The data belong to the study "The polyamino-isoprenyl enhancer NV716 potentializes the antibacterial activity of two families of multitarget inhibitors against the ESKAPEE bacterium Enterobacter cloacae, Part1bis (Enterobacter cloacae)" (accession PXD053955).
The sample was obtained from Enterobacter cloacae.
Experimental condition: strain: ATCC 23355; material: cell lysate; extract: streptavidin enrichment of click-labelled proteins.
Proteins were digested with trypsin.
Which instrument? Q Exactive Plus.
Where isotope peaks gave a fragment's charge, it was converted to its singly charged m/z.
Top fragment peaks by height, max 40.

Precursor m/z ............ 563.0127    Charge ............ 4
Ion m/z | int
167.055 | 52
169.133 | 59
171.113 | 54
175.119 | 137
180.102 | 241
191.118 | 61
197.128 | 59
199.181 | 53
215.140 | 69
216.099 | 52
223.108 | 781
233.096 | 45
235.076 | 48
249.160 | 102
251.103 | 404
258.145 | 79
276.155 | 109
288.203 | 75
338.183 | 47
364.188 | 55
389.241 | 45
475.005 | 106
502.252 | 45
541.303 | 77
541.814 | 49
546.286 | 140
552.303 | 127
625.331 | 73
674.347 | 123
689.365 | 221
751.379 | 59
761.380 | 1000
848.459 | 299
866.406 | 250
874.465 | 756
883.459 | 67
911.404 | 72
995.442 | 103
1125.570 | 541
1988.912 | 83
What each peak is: {"276.155": "y2", "389.241": "y3", "552.303": "y4", "689.365": "y5", "1988.912": "y17", "258.145": "y2-18", "197.128": "b2-64"}
Peptide: IM(+15.99)SDEHFQNGGTNIHYLEK
ID confidence: 0.90
PTMs: oxidation on M2 | Chemical formula: C97H145N27O33S | Error: -0.1 ppm | Intensity explained: 11% | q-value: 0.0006 | Neutral mass: 2248.022 Da